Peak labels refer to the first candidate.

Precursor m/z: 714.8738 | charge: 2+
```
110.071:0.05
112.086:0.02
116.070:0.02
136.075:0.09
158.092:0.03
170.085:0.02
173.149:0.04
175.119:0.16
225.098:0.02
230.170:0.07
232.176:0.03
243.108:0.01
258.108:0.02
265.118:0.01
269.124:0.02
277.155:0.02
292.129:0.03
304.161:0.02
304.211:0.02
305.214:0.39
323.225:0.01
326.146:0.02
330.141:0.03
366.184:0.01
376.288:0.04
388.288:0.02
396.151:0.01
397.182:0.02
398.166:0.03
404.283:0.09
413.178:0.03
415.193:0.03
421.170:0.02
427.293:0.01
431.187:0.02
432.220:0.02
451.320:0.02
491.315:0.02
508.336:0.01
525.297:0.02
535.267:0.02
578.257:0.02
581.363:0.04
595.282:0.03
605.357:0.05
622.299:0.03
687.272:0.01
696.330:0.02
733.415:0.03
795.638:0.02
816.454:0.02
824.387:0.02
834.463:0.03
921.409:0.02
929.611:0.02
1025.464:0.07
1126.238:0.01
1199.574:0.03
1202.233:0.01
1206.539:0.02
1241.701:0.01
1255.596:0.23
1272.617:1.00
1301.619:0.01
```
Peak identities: [(112.086, "immonium R-17"), (136.075, "immonium Y"), (158.092, "y1-17"), (175.119, "y1"), (304.161, "y2"), (305.214, "whole tag"), (330.141, "int SNQ"), (376.288, "a1"), (404.283, "b1"), (415.193, "y3-17"), (421.170, "int YQE"), (431.187, "int SNQT"), (432.220, "y3"), (491.315, "b2"), (578.257, "y4-17"), (595.282, "y4"), (605.357, "b3"), (696.330, "y5"), (733.415, "b4"), (816.454, "b5-18"), (824.387, "y6"), (834.463, "b5"), (921.409, "y7-17"), (1025.464, "y8")]
First choice: (tmtpro)-VSNQTYQER, 0.99
Modifications: a TMTpro tag on the N-terminus | Mass error: +0.1 ppm | Cleavages seen: 8 of 8 | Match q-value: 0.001 | Cleavage: one end was not made by the enzyme | Stretches of unproven order: none

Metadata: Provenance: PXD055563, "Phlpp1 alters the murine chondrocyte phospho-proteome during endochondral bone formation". The sample material stems from Mus musculus. Experimental condition: material: chondrocytes; extract: total protein (unenriched); fraction: 07. The enzyme used for digestion was trypsin. Measurements were performed with Orbitrap Fusion Lumos as the instrument.